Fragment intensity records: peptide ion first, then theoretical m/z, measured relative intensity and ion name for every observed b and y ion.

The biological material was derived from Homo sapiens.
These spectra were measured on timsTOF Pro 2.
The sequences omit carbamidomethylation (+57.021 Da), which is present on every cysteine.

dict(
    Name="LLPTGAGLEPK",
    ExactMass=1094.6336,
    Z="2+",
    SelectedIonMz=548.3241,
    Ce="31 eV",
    msms=[
    (227.175,3772,"b2"),
    (244.166,1902,"y2"),
    (852.483,1565,"b9"),
    (869.473,9999,"y9"),
    (982.557,1963,"y10")
]
)

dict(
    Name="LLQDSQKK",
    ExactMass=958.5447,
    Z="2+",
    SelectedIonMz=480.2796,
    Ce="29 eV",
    msms=[
    (227.175,5898,"b2"),
    (275.208,2358,"y2"),
    (403.266,4563,"y3"),
    (470.261,2973,"b4"),
    (490.298,3947,"y4"),
    (605.325,9999,"y5"),
    (733.384,9486,"y6"),
    (813.446,1999,"b7"),
    (846.468,7895,"y7")
]
)

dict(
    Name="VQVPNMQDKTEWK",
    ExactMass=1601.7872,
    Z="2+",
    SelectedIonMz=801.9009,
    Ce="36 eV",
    msms=[
    (228.134,8075,"b2"),
    (327.203,7436,"b3"),
    (333.192,6410,"y2"),
    (563.282,8974,"y4"),
    (669.339,5258,"b6"),
    (691.377,1666,"y5"),
    (806.404,2949,"y6"),
    (912.424,5771,"b8"),
    (934.463,6152,"y7"),
    (1065.503,3205,"y8"),
    (1141.567,5385,"b10"),
    (1179.546,3205,"y9"),
    (1276.599,9999,"y10"),
    (1375.667,3462,"y11")
]
)

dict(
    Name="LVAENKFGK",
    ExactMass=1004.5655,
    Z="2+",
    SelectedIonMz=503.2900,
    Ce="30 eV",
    msms=[
    (284.197,597,"b3"),
    (351.203,962,"y3"),
    (413.239,365,"b4"),
    (479.298,509,"y4"),
    (527.282,442,"b5"),
    (593.341,874,"y5"),
    (655.377,464,"b6"),
    (722.383,2932,"y6"),
    (793.420,9999,"y7"),
    (802.446,431,"b7"),
    (859.467,332,"b8"),
    (892.489,2257,"y8")
]
)

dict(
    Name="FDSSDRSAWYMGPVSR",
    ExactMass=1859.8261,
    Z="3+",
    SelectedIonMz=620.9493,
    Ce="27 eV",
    msms=[
    (258.150,3872,"y5^2+"),
    (262.151,3823,"y2"),
    (263.103,4018,"b2"),
    (350.135,2206,"b3"),
    (361.219,2549,"y3"),
    (405.202,3186,"y7^2+"),
    (458.272,3235,"y4"),
    (498.242,3774,"y8^2+"),
    (515.294,9999,"y5"),
    (526.725,3283,"b9^2+"),
    (608.257,4216,"b10^2+"),
    (646.334,7157,"y6"),
    (655.327,2793,"y11^2+"),
    (673.777,2206,"b11^2+"),
    (702.288,1960,"b12^2+"),
    (708.295,1715,"b6"),
    (712.841,2793,"y12^2+"),
    (756.357,2353,"y13^2+"),
    (795.327,1617,"b7"),
    (799.873,6811,"y14^2+"),
    (800.348,7890,"b14^2+"),
    (809.397,2549,"y7"),
    (843.865,3823,"b15^2+"),
    (857.386,5688,"y15^2+"),
    (866.364,2402,"b8"),
    (995.477,2206,"y8"),
    (1052.443,3283,"b9"),
    (1215.506,2108,"b10")
]
)

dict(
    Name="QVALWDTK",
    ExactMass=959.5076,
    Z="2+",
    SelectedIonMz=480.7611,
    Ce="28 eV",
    msms=[
    (248.160,2558,"y2"),
    (299.171,1355,"b3"),
    (363.187,5097,"y3"),
    (412.255,1420,"b4"),
    (549.267,5937,"y4"),
    (662.351,7201,"y5"),
    (713.362,1225,"b6"),
    (733.388,9999,"y6"),
    (832.456,1161,"y7")
]
)

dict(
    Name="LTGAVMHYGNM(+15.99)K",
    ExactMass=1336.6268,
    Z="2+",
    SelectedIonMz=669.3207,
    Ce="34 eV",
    msms=[
    (272.160,4743,"b3"),
    (294.148,3525,"y2"),
    (343.198,5190,"b4"),
    (408.191,2693,"y3"),
    (442.266,2820,"b5"),
    (465.213,3205,"y4"),
    (573.307,5190,"b6"),
    (628.276,6664,"y5"),
    (710.365,3332,"b7"),
    (765.335,9999,"y6"),
    (873.429,4038,"b8"),
    (896.375,5258,"y7"),
    (930.450,2563,"b9"),
    (995.444,6728,"y8"),
    (1044.493,3012,"b10"),
    (1066.481,705,"y9"),
    (1123.502,6537,"y10"),
    (1224.550,2820,"y11")
]
)

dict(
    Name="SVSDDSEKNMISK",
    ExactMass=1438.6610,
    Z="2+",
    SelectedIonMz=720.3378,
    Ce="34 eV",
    msms=[
    (234.145,7436,"y2"),
    (274.140,6664,"b3"),
    (347.229,8031,"y3"),
    (389.167,8803,"b4"),
    (478.269,7348,"y4"),
    (504.194,4785,"b5"),
    (592.312,8290,"y5"),
    (720.268,4785,"b7"),
    (720.407,854,"y6"),
    (848.363,9999,"b8"),
    (849.450,7948,"y7"),
    (936.482,8632,"y8"),
    (962.406,3759,"b9"),
    (1051.509,2051,"y9"),
    (1093.447,9145,"b10"),
    (1166.536,854,"y10"),
    (1206.531,3674,"b11"),
    (1253.568,6152,"y11"),
    (1293.563,3930,"b12")
]
)

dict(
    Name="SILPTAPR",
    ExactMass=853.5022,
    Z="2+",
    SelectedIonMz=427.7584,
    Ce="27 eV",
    msms=[
    (201.123,1711,"b2"),
    (272.172,2666,"y2"),
    (314.207,883,"b3"),
    (343.209,2126,"y3"),
    (444.257,2776,"y4"),
    (541.309,9999,"y5"),
    (654.393,4541,"y6"),
    (767.477,216,"y7")
]
)

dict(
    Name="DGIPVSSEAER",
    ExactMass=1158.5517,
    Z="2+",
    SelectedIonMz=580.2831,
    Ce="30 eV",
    msms=[
    (286.140,1482,"b3"),
    (304.162,1958,"y2"),
    (383.193,1614,"b4"),
    (482.261,1745,"b5"),
    (504.241,1190,"y4"),
    (569.293,1455,"b6"),
    (591.273,2328,"y5"),
    (678.305,3174,"y6"),
    (777.374,2275,"y7"),
    (785.368,900,"b8"),
    (856.405,926,"b9"),
    (874.427,9999,"y8"),
    (985.447,1296,"b10"),
    (987.511,979,"y9")
]
)

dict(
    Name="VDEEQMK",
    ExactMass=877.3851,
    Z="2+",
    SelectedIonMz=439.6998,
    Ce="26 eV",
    msms=[
    (278.153,447,"y2"),
    (344.145,129,"b3"),
    (406.212,626,"y3"),
    (473.188,586,"b4"),
    (535.254,229,"y4"),
    (601.246,417,"b5"),
    (664.297,3537,"y5"),
    (732.287,447,"b6"),
    (779.324,9999,"y6")
]
)

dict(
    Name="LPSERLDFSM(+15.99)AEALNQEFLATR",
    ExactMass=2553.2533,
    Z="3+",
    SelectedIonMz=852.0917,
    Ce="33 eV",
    msms=[
    (276.167,561,"y2"),
    (298.176,2383,"b3"),
    (347.204,1262,"y3"),
    (460.288,3037,"y4"),
    (489.754,3552,"y8^2+"),
    (523.269,1028,"b9^2+"),
    (581.814,1215,"y10^2+"),
    (583.320,2710,"b5"),
    (596.787,3178,"b10^2+"),
    (607.356,1915,"y5"),
    (632.306,5048,"b11^2+"),
    (646.336,2290,"y11^2+"),
    (681.854,3645,"y12^2+"),
    (696.404,1121,"b6"),
    (696.827,2944,"b12^2+"),
    (732.345,9999,"b13^2+"),
    (736.399,3598,"y6"),
    (755.372,2990,"y13^2+"),
    (788.887,2383,"b14^2+"),
    (798.888,1728,"y14^2+"),
    (811.431,2802,"b7"),
    (845.909,3225,"b15^2+"),
    (864.457,2617,"y7"),
    (909.938,5512,"b16^2+"),
    (958.499,1449,"b8"),
    (974.459,6684,"b17^2+"),
    (978.500,4860,"y8"),
    (1047.994,6122,"b18^2+"),
    (1091.584,2196,"y9"),
    (1104.536,2756,"b19^2+"),
    (1162.621,934,"y10"),
    (1190.578,2290,"b21^2+"),
    (1192.567,467,"b10"),
    (1221.092,981,"y21^2+"),
    (1263.604,2851,"b11"),
    (1291.664,3130,"y11"),
    (1362.701,514,"y12"),
    (1392.646,1776,"b12"),
    (1576.768,561,"b14"),
    (1690.811,981,"b15")
]
)

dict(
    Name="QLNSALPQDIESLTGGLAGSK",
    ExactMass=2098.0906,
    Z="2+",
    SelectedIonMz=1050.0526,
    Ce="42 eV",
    msms=[
    (362.203,3088,"y4"),
    (443.225,3381,"b4"),
    (514.262,3530,"b5"),
    (589.330,4265,"y7"),
    (627.346,9999,"b6"),
    (690.378,9262,"y8"),
    (852.457,6030,"b8"),
    (967.484,3235,"b9"),
    (1019.537,5585,"y11"),
    (1080.568,4118,"b10"),
    (1132.621,3235,"y12"),
    (1209.611,4411,"b11"),
    (1472.759,6323,"y15"),
    (1585.843,3088,"y16")
]
)

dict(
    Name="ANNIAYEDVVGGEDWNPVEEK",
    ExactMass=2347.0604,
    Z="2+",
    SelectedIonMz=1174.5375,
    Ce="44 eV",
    msms=[
    (484.251,7426,"b5"),
    (601.319,1857,"y5"),
    (715.362,5859,"y6"),
    (891.384,9999,"b8"),
    (901.441,5859,"y7"),
    (990.453,3000,"b9"),
    (1016.468,1571,"y8"),
    (1146.543,3427,"b11"),
    (1202.532,6000,"y10"),
    (1203.564,4284,"b12"),
    (1259.554,5429,"y11"),
    (1358.622,1571,"y12")
]
)